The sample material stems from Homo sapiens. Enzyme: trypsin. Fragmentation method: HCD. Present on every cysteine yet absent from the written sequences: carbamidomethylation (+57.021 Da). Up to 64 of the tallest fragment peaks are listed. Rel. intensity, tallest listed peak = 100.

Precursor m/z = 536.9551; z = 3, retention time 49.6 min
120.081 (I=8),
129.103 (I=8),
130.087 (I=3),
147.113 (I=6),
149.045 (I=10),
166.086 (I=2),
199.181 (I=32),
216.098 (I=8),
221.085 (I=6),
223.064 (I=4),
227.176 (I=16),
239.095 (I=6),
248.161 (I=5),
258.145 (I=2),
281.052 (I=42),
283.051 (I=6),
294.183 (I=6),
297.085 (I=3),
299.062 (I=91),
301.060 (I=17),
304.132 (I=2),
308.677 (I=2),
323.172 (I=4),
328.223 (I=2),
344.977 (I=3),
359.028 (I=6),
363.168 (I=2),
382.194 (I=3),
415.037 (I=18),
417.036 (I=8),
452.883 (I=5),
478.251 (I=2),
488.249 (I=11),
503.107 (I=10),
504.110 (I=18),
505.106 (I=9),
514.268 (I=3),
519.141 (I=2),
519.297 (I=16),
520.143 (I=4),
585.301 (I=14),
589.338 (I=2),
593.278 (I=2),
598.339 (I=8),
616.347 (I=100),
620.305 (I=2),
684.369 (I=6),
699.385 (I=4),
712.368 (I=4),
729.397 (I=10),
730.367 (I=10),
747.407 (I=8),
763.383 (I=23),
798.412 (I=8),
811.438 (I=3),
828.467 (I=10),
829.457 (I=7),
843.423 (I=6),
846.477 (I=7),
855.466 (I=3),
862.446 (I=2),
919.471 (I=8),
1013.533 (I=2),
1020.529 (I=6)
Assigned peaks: y1 +K at 147.113, y2 +F at 294.183, y4 +PQ at 519.297, y5 +P at 616.347, y5^2 at 308.677, y6 +M[+15.9949] at 763.383, y6^2 at 382.194, y7 +V at 862.446, y8 +G at 919.471, y9 +T at 1020.529, b2 +IL at 227.176, b3 +T at 328.223, b5 +NF at 589.338, b7 +TG at 747.407, b8 +V at 846.477, y1-H2O at 129.103, y1-NH3 at 130.087, y6-CH4SO at 699.385, b7-H2O at 729.397, b8-H2O at 828.467, b8-NH3 at 829.457, a2 at 199.181, internal TN at 216.098, internal TGV at 258.145, internal GVM[+15.9949] at 304.132, internal PPQ at 323.172, internal TNF at 363.168, imm F at 120.081
Ranking: {"ILTNFTGVM[+15.9949]PPQFK": "99%"}
Chemical formula: C75H117N17O20S
Monoisotopic mass: 1607.8382 Da
Intensity explained: 46%
From protein: CCR4-NOT transcription complex subunit 1 (CNOT1, A5YKK6)
Order not fixed by the main ion series: N4-F5, P11-Q12